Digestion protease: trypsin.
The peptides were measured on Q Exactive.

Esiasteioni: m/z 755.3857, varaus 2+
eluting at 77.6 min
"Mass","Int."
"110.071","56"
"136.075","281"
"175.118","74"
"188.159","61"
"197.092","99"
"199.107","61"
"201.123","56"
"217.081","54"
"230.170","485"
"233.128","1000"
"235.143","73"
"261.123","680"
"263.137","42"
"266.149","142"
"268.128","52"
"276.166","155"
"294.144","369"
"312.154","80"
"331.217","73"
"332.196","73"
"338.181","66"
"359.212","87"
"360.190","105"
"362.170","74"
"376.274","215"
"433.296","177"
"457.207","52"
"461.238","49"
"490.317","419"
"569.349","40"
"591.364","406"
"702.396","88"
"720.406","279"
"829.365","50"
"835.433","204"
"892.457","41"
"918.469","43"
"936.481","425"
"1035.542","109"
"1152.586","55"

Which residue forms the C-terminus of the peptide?
Lysine, symbol K.

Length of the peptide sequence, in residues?
12 residues.

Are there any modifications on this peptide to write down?
Yes. Reportable: acetylation on the N-terminus and a TMT 6/10/11-plex tag on K12.

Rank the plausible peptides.
[Acetyl]-ATPYVTDETGGK[TMT6plex] [high]

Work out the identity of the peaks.
376.27 y1 | 433.30 y2 | 490.32 y3 | 591.36 y4 | 720.41 y5 | 835.43 y6 | 936.48 y7 | 1035.54 y8 | 312.15 b3 | 702.40 y5-H2O | 918.47 y7-H2O | 197.09 b2-H2O | 294.14 b3-H2O | 457.21 b4-H2O | 199.11 int(TP) | 201.12 int(VT) | 217.08 int(TD) | 233.13 int(PY-CO) | 235.14 int(YV-CO) | 261.12 int(PY) | 263.14 int(YV) | 360.19 int(PYV) | 362.17 int(TPY) | 461.24 int(TPYV) | 136.08 Y immonium | 230.17 tag ion